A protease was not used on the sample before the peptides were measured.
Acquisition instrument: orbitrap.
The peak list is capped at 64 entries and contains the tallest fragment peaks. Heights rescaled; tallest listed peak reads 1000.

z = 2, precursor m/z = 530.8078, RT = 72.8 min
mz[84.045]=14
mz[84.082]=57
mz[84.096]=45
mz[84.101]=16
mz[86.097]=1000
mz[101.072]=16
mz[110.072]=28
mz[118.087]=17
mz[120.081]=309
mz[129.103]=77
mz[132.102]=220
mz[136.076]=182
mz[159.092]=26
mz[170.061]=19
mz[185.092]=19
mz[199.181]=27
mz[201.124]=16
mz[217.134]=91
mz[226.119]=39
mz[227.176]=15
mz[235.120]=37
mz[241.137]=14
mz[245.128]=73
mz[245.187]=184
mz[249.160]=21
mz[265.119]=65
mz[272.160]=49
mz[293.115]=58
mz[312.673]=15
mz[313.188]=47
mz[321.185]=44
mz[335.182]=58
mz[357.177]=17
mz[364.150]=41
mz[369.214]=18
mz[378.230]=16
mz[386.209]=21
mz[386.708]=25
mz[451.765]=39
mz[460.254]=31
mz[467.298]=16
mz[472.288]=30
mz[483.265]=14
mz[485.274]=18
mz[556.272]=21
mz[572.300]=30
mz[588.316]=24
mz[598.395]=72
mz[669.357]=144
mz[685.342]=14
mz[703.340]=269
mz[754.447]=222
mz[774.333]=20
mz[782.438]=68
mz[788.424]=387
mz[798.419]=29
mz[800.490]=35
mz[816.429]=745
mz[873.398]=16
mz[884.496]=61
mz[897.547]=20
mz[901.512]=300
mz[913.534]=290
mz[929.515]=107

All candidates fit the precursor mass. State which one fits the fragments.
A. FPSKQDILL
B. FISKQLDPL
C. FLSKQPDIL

FPSKQDILL, option A.

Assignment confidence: 99%
Marked peaks: immonium L/I = 86.097 | b7 = 816.429 | immonium F = 120.081 | a8 = 901.512 | y8 = 913.534 | b6 = 703.340 | y1 = 132.102 | y2 = 245.187 | int(PSKQDI) = 669.357 | b8 = 929.515 | a2 = 217.134 | b2 = 245.128 | immonium K-NH3 = 84.082 | int(PSK) = 313.188 | b4 = 460.254 | b7-H2O = 798.419 | b5 = 588.316 | int(PSKQD) = 556.272 | int(PS) = 185.092 | int(KQDI) = 485.274 | int(QDI) = 357.177 | immonium Q = 101.072 | y2-H2O = 227.176 | immonium Q-NH3 = 84.045 | b6-H2O = 685.342